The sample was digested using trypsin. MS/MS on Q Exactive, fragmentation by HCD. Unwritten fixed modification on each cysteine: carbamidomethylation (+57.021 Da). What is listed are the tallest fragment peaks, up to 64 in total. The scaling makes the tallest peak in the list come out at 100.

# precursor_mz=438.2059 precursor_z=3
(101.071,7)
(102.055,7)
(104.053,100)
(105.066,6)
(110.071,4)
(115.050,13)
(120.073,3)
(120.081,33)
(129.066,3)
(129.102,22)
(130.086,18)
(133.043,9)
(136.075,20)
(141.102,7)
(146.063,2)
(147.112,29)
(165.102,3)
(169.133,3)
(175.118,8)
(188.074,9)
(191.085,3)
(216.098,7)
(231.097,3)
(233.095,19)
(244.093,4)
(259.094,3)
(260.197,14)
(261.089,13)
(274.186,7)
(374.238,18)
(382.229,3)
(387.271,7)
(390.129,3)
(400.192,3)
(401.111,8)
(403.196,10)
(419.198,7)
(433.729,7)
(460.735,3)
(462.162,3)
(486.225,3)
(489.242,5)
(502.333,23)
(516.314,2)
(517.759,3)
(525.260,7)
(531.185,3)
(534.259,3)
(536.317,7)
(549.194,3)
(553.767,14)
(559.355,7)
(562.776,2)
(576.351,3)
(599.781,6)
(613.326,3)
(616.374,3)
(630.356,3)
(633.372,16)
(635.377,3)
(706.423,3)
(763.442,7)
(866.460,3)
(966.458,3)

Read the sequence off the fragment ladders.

The precursor's neutral mass is 1311.596 Da, given m/z 438.2059 and charge 3+.

The y ions, taken from the C-terminus, build up from water plus a proton (19.018):
y1 147.112: +128.094 = K
y2 260.197: +113.085 = L/I
y3 374.238: +114.041 = N
y ion 616.374: +242.136 = a gap (could be E + L/I, or K + N, in either order)
y ion 763.442: +147.068 = F
Delta mass, final y ion to intact peptide (MH+): 549.16 = a gap of unknown composition

b series, N-terminal residue first, counted from a proton (1.007):
b2 261.089: +260.082 = a gap (could be E + M, in either order)
b3 390.129: +129.040 = E

Joining the ladders at b 390.129 and y 763.442: 160.04 = C(+57.02)

So far the sequence reads [260.082]ECF[242.136]NLK, with masses in place of the unread parts. Mass does not tell L from I, so L stands for either.

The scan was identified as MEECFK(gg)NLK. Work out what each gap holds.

260.082 Da is ME, whose residues add up to 260.083.
242.136 Da is K(gg), whose residues add up to 242.138.
Peptide mass: 1311.595 Da (calculated).

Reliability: 99%
Ion assignments: 104.053 imm M; 120.081 imm F; 147.112 y1; 129.102 y1-H2O; 233.095 a2; 130.086 y1-NH3; 374.238 y3; 260.197 y2; 261.089 b2; 133.043 imm C(cam); 102.055 imm E; 763.442 y5; 616.374 y4; 231.097 int(EE-CO); 390.129 b3; 517.759 y7-H2O(2+); 259.094 int(EE); 382.229 y5(2+)